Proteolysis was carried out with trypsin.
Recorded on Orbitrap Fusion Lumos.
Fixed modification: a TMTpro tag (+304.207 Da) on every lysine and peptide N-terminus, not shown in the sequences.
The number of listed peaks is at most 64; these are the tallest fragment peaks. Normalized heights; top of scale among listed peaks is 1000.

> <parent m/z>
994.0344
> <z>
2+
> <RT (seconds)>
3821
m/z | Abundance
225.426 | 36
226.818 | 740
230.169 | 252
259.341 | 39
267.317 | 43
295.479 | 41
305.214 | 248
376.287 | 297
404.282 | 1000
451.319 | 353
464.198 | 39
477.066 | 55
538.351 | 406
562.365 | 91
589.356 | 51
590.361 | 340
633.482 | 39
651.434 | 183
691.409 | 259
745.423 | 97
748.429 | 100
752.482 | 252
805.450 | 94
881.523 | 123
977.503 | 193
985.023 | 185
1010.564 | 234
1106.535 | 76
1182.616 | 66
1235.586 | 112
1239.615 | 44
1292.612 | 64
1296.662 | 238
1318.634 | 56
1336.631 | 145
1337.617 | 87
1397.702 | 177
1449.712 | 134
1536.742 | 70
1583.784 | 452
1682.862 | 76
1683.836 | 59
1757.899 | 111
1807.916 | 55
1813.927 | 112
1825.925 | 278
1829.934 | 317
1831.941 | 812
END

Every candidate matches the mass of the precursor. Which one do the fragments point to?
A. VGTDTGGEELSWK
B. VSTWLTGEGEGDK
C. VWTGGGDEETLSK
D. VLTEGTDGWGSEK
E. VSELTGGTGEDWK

Option: C; peptide: VWTGGGDEETLSK.

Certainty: 99%
Peak assignments: 305.214 intact tag | 376.287 a1 | 404.282 b1 | 451.319 y1 | 538.351 y2 | 562.365 a2 | 590.361 b2 | 651.434 y3 | 691.409 b3 | 748.429 b4 | 752.482 y4 | 805.450 b5 | 881.523 y5 | 977.503 b7 | 985.023 parent-H2O++ | 1010.564 y6 | 1106.535 b8 | 1182.616 y8 | 1235.586 b9 | 1296.662 y10 | 1336.631 b10 | 1397.702 y11 | 1449.712 b11 | 1536.742 b12 | 1583.784 y12